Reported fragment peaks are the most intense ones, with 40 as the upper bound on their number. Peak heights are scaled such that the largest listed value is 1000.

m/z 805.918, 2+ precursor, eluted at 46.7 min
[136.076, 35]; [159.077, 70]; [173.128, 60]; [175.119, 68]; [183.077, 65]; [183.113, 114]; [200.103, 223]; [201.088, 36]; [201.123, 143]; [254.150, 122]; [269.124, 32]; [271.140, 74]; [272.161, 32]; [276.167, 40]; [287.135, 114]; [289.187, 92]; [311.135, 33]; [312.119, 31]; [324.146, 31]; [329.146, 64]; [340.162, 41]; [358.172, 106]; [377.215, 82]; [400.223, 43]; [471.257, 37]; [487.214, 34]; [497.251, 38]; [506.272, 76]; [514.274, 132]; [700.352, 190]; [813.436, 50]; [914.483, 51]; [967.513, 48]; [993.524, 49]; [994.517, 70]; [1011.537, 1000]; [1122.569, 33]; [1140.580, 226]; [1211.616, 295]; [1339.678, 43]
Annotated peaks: 159.08 -> internal SA; 173.13 -> a2; 175.12 -> y1; 183.08 -> internal AE-18; 183.11 -> b2-18; 200.10 -> internal AQ; 201.09 -> internal AE; 201.12 -> b2; 254.15 -> b3-18; 269.12 -> internal SAQ-18; 271.14 -> internal AQA; 272.16 -> b3; 276.17 -> y2; 287.14 -> internal SAQ; 311.14 -> internal QAE-18; 324.15 -> internal WH; 329.15 -> internal QAE; 340.16 -> internal HTT; 358.17 -> internal SAQA; 377.22 -> y3; 400.22 -> b4; 471.26 -> b5; 497.25 -> y4-17; 506.27 -> y8(2+); 514.27 -> y4; 700.35 -> y5; 813.44 -> y6; 914.48 -> y7; 993.52 -> y8-18; 994.52 -> y8-17; 1011.54 -> y8; 1122.57 -> y9-18; 1140.58 -> y9; 1211.62 -> y10; 1339.68 -> y11
Shortlist:
1. LSAQAEPTIWHTTR [almost certain, 99%]
PTMs: none; Monoisotopic mass: 1609.8213 Da; Share of listed intensity explained: 94%; Bonds covered: 12 of 13; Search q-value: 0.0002; Protein: phosphoenolpyruvate carboxykinase (ATP) (PTSG_03233, F2U4L5); Position in protein: 309-322; Organism: Salpingoeca rosetta; Observed mass: 1609.821 Da; Residues whose order the peaks leave open: L1-S2

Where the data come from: The digesting enzyme was trypsin.